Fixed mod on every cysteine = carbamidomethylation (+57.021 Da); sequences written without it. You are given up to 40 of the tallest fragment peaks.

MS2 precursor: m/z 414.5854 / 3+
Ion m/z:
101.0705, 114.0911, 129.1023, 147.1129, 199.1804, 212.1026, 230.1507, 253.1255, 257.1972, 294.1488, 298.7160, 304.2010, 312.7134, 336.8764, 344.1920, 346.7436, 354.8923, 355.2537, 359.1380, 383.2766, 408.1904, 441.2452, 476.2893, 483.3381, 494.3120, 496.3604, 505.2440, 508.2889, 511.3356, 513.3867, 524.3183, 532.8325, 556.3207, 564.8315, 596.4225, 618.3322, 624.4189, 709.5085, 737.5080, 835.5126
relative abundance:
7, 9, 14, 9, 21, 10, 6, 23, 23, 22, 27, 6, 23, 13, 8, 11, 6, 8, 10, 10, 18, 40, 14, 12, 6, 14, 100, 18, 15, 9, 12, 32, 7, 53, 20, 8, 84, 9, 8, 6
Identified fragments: 101.0705 imm. Q, 129.1023 y1-H2O, 147.1129 y1, 199.1804 a2, 212.1026 internal PN, 230.1507 y2-CH4SO, 253.1255 y4++, 294.1488 y2, 304.2010 b5-NH3++, 312.7134 b5++, 344.1920 y3-CH4SO, 359.1380 internal PNM[Oxidation], 383.2766 b3, 408.1904 y3, 441.2452 y4-CH4SO, 476.2893 y8-CH4SO++, 496.3604 b4, 505.2440 y4, 508.2889 y8++, 511.3356 internal LRLQ, 532.8325 y9-CH4SO++, 556.3207 y9-NH3++, 564.8315 y9++, 596.4225 a5, 618.3322 y5, 624.4189 b5, 709.5085 a6, 737.5080 b6
Suggested sequence: LLRLQLPNM[Oxidation]K [secure]
Modified residues: oxidation on M9
Molecular formula: C55H100N16O14S
Calculated mass: 1240.7326 Da
Precursor error: +1.5 ppm
Share of listed intensity explained: 81%
Backbone bonds with an ion: 9 of 9
Source protein: Fermitin family homolog 2 (FERMT2, Q96AC1)
Protein positions: 98-107
Taxon: Homo sapiens

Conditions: Taxon: Homo sapiens. Enzymatic digestion was performed using trypsin. The data were collected using HCD fragmentation.